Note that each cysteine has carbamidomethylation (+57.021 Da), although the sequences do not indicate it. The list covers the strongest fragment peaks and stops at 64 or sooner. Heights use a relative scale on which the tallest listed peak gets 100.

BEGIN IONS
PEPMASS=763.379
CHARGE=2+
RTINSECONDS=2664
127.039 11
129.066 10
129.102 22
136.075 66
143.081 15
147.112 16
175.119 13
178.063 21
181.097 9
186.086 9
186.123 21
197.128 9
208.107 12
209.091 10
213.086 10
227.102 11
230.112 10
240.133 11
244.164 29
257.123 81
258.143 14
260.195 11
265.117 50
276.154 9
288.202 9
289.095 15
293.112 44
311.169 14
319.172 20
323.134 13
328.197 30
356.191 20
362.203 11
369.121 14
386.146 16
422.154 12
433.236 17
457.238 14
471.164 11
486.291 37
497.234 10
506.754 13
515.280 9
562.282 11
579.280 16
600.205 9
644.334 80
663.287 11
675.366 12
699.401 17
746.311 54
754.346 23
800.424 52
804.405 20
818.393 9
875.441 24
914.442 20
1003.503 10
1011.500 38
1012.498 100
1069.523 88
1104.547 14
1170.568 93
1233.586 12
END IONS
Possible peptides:
* AANVTGPDGVPVEGSR (confidence 99%)
Mods: none | Explained intensity: 43% | Bond coverage: 9 of 15 | Observed mass: 1524.743 Da | Specificity: one end was not made by the enzyme | Order not shown by the fragments: P7-D8, G9-V10, P11-E13, G14-S15
Marked peaks: 175.12 y1, 319.17 y3, 644.33 y6, 800.42 y8, 1012.50 y10, 506.75 y10^2, 1069.52 y11, 1170.57 y12, 143.08 b2, 257.12 b3, 356.19 b4, 457.24 b5, 497.23 b6-NH3, 328.20 a4, 240.13 int. VTG-H2O, 258.14 int. VTG

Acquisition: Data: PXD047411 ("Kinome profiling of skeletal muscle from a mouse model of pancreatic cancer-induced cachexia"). The sample material stems from Mus musculus. Sample details: strain: C57BL/6J; material: quadriceps muscle; extract: multiplexed kinase inhibitor bead enrichment. The peptides come from proteins digested with trypsin. Mass spectrometer: Q Exactive HF. Fragmentation method: HCD.